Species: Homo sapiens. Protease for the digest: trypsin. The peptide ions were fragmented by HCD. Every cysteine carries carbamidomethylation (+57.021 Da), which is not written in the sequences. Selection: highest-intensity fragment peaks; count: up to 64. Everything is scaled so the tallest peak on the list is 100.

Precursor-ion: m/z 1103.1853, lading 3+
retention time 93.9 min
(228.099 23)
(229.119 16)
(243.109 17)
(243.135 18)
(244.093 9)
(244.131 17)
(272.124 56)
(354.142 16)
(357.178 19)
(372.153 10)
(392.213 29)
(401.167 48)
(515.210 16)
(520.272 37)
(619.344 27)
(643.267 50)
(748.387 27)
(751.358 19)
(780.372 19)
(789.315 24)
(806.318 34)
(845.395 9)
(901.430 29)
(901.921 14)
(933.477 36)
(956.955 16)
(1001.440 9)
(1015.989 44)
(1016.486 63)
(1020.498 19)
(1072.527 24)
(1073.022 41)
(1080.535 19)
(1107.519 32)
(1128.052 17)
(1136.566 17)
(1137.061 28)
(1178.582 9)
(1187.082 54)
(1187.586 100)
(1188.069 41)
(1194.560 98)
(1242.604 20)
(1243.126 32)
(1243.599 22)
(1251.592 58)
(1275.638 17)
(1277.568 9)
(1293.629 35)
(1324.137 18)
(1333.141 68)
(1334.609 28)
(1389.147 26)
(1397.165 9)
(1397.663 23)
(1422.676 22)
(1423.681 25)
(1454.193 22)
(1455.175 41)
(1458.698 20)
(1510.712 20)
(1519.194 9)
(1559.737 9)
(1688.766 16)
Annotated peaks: 392.213 is y4 | 520.272 is y5 +Q | 619.344 is y6 +V | 748.387 is y7 +E | 933.477 is y9 +GQ | 1020.498 is y10 +S | 1107.519 is y11 +S | 1194.560 is y12 +S | 1293.629 is y13 +V | 1422.676 is y14 +E | 1559.737 is y15 +H | 780.372 is y15²⁺ | 1688.766 is y16 +E | 901.430 is y17²⁺ +I | 1015.989 is y19²⁺ +TQ | 1072.527 is y20²⁺ +I | 1136.566 is y21²⁺ +Q | 1187.082 is y22²⁺ +T | 1251.592 is y23²⁺ +E | 1333.141 is y24²⁺ +Y | 1397.165 is y25²⁺ +Q | 1454.193 is y26²⁺ +N | 272.124 is b2 +[Carbamyl]-DI | 401.167 is b3 +E | 515.210 is b4 +N | 643.267 is b5 +Q | 806.318 is b6 +Y | 1277.568 is b10 | 1275.638 is y13-H2O | 956.955 is y18-NH3²⁺ | 1128.052 is y21-NH3²⁺ | 1178.582 is y22-NH3²⁺ | 1242.604 is y23-H2O²⁺ | 1324.137 is y24-H2O²⁺ | 789.315 is b6-NH3 | 244.131 is a2 | 229.119 is int(EV) | 243.109 is int(NQ) | 243.135 is int(IE) | 244.093 is int(EN) | 354.142 is int(ENQ-H2O) | 357.178 is int(IEN) | 372.153 is int(ENQ) | 1016.486 is y19²⁺ isotope | 1073.022 is y20²⁺ isotope | 1137.061 is y21²⁺ isotope | 1187.586 is y22²⁺ isotope | 1397.663 is y25²⁺ isotope | 1423.681 is y14 isotope
Peptide matches: {"[Carbamyl]-DIENQYETQITQIEHEVSSSGQEVQSSAK": "firm"}
Mods: carbamylation on the N-terminus; Elemental formula: C136H215N39O57; Monoisotopic mass: 3306.5124 Da; Precursor error: +6.5 ppm; Cleavages seen: 22 of 28; Measured neutral mass: 3306.534 Da; Order not shown by the fragments: D1-I2, T11-Q12, G21-Q22, S26-K29